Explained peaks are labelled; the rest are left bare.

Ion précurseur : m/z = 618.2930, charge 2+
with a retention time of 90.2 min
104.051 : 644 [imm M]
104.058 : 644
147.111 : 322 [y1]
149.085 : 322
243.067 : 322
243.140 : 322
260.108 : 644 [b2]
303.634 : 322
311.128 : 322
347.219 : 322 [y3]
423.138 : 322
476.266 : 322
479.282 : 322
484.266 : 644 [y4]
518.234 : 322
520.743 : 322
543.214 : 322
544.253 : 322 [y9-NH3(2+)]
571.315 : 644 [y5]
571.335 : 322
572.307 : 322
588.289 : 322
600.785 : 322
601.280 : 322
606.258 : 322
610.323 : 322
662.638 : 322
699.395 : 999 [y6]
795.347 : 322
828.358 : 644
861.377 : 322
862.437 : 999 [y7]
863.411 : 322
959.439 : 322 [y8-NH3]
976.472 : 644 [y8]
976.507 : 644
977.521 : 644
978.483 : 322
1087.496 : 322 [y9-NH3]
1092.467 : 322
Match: MQNYQSHSIK - confident, 99%
Modified residues: none
Chemical formula: C52H82N16O17S
Error: -4.1 ppm
Explained intensity: 40%
From protein: DNA gyrase subunit B (gyrB, P55992)
Protein's organism: Helicobacter pylori
Observed mass: 1234.571 Da
Residues whose order the peaks leave open: M1-Q2, S8-I9

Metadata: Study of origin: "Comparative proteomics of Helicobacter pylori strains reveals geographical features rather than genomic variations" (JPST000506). Sample conditions: organism: Helicobacter pylori. Digestion: trypsin.